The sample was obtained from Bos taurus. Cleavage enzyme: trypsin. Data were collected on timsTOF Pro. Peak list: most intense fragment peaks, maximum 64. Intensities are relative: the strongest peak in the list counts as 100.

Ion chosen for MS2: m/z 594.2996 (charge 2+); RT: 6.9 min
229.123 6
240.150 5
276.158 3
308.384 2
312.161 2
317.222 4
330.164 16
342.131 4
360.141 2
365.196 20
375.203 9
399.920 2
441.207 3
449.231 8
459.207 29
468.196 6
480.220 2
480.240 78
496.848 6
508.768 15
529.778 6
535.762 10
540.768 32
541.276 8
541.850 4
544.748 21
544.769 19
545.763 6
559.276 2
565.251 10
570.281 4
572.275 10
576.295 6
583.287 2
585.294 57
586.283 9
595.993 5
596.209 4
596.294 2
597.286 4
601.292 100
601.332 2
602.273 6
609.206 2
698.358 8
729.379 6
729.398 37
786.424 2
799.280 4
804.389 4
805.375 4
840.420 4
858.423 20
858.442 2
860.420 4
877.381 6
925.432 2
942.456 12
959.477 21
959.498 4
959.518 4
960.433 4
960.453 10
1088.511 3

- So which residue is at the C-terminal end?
  R, arginine.

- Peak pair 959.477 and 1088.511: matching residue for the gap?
  The gap comes to 129.034. The residue that fits is glutamate (E), residue mass 129.043.

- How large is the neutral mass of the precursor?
  Taking the proton mass 1.00728 off the m/z and then multiplying by 2 gives 1186.585 Da.

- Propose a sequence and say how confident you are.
  VETEKPEQ[Deamidated]AR (98%)

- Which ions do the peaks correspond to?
  312.161	b3-H2O
330.164	b3
360.141	internal ETE
365.196	y6++
375.203	y3
459.207	b4
480.240	y8++
535.762	y9-H2O++
544.769	y9++
570.281	b5-NH3
583.287	y5-H2O
585.294	p-H2O++
601.292	y5
729.398	y6
840.420	y7-H2O
858.423	y7
925.432	b8-NH3
942.456	b8
959.477	y8
1088.511	y9

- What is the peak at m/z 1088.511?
  Ion y9 is the peak at m/z 1088.511: the last 9 residues (ETEKPEQAR), charge 1+.

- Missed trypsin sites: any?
  Zero.

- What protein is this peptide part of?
  Protein HP-20 homolog (Q2KIT0), residues 172 to 181.